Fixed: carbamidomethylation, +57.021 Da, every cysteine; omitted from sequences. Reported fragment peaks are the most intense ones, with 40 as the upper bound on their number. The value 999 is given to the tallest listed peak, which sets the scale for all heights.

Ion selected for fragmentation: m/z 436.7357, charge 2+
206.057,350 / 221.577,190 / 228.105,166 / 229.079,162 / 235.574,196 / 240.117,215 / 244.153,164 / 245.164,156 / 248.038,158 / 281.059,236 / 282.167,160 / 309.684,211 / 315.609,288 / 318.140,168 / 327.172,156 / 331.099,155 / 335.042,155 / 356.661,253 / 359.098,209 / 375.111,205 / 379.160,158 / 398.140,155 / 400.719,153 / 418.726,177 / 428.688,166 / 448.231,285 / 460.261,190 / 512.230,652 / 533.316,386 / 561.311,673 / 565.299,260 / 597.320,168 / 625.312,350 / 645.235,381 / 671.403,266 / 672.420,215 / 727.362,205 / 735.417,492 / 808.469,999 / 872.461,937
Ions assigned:
- y5, 565.299
- y7, 735.417
- b4++, 228.105
- b5, 512.230
- b6, 625.312
- b5-CH4SO, 448.231
- b6-CH4SO, 561.311
- a6, 597.320
- p, 872.461
Peptide: HGIM[Oxidation]GLTK
Confidence in the match: 0.99
PTMs: oxidation on M4
Calculated mass: 871.4586 Da
Precursor error: -2.0 ppm
Bonds covered: 5 of 7
Protein match: D-xylose 1-dehydrogenase (CCNA_03495, A0A0H3CDF4)
Protein positions: 165-172
Observed mass: 871.457 Da
Residues the ladder does not order: G2-I3, T7-K8

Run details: The sample material stems from Caulobacter vibrioides NA1000. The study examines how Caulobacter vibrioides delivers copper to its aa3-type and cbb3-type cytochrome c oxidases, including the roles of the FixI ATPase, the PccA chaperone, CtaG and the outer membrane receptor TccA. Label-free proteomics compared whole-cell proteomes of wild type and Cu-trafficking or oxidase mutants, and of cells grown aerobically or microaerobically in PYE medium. Sample details: strain: NA1000; material: whole cells. Digested with trypsin. Tandem mass spectra were obtained on timsTOF Pro.